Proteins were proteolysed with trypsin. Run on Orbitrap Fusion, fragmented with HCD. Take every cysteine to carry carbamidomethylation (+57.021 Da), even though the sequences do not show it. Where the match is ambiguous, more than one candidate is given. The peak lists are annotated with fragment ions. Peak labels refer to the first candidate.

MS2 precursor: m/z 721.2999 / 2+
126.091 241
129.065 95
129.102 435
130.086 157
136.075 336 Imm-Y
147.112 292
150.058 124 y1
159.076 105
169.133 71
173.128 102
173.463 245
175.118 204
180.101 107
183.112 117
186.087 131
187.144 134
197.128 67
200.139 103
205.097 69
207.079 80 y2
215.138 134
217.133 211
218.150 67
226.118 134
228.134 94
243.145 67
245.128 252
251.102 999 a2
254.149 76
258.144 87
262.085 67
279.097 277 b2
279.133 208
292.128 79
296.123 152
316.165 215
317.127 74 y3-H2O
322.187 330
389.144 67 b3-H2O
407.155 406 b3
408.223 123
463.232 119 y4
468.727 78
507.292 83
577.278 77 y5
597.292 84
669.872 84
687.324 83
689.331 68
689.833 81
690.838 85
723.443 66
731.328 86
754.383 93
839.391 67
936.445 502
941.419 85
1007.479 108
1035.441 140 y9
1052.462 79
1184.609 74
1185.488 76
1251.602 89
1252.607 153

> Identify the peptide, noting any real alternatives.
DYQVEDDNKQGM (almost certain)

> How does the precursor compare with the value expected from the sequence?
We calculate m/z 721.2986, so the error is +1.7 ppm.

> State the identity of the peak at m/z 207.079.
You are looking at y2 at m/z 207.079, which corresponds to the last 2 residues (GM), charge 1+.

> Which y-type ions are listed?
y1, y2, y4, y5 and y9.